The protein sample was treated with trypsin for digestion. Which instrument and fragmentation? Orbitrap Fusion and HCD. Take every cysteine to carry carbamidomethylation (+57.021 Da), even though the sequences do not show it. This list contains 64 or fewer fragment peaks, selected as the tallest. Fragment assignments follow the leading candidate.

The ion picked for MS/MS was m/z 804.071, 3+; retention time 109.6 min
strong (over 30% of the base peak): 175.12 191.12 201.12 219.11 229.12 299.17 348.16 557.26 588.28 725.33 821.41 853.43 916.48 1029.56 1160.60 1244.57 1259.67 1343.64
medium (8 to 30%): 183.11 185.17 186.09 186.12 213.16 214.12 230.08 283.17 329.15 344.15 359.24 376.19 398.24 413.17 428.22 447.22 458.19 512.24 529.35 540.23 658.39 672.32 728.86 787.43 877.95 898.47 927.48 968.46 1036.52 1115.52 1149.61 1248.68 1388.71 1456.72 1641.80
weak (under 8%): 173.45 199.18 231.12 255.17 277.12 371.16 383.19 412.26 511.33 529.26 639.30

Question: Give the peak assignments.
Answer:
175.12	y1
588.28	y5
725.33	y6
853.43	y7
968.46	y8
1115.52	y9
1244.57	y10
1343.64	y11
672.32	y11 2+
1456.72	y12
728.86	y12 2+
1641.80	y14
821.41	y14 2+
877.95	y15 2+
927.48	y16 2+
229.12	b2
344.15	b3
458.19	b4
557.26	b5
540.23	b5-NH3
639.30	b6-NH3
201.12	a2
529.26	a5
185.17	int. VI-CO
186.09	int. GQ
186.12	int. NV-CO
213.16	int. VI
214.12	int. NV
230.08	int. DN
277.12	int. EF
299.17	int. IGQ
329.15	int. DNV
376.19	int. VEF
398.24	int. VIGQ
412.26	int. IGQI
428.22	int. DNVV

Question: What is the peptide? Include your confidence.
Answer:
1. DLDNVVIGQIVEFDKHPNSDR 99%